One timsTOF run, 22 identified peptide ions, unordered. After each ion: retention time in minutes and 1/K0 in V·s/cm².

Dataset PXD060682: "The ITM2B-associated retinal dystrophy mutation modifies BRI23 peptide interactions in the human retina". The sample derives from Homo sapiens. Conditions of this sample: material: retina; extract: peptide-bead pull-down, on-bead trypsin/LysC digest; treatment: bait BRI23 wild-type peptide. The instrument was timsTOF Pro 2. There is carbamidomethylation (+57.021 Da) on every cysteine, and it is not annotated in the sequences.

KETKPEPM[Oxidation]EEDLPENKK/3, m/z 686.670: 10.1 min, 1/K0 0.876
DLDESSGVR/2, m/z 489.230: 8.5 min, 1/K0 0.799
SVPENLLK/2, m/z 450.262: 20.2 min, 1/K0 0.812
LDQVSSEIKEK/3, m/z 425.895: 10.6 min, 1/K0 0.754
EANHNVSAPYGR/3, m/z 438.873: 8.1 min, 1/K0 0.760
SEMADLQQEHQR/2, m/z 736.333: 10.5 min, 1/K0 1.023
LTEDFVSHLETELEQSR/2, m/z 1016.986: 40.3 min, 1/K0 1.202
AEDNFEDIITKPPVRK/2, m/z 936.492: 26.4 min, 1/K0 1.159
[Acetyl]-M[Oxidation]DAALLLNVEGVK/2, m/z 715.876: 40.9 min, 1/K0 1.049
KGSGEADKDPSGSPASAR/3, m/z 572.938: 4.8 min, 1/K0 0.799
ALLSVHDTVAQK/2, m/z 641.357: 16.1 min, 1/K0 0.975
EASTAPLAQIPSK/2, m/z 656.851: 19.9 min, 1/K0 0.944
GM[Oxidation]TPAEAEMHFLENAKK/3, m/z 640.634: 27.6 min, 1/K0 0.862
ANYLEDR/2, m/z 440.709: 11.7 min, 1/K0 0.773
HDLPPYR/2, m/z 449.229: 10.0 min, 1/K0 0.819
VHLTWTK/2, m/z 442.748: 15.9 min, 1/K0 0.800
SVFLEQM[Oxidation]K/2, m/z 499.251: 23.9 min, 1/K0 0.828
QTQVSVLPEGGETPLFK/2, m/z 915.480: 33.8 min, 1/K0 1.121
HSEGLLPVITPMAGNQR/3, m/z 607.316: 32.4 min, 1/K0 0.928
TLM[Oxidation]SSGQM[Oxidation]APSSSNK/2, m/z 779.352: 6.5 min, 1/K0 0.986
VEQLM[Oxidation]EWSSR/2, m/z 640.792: 18.9 min, 1/K0 0.933
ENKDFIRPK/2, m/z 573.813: 8.0 min, 1/K0 0.889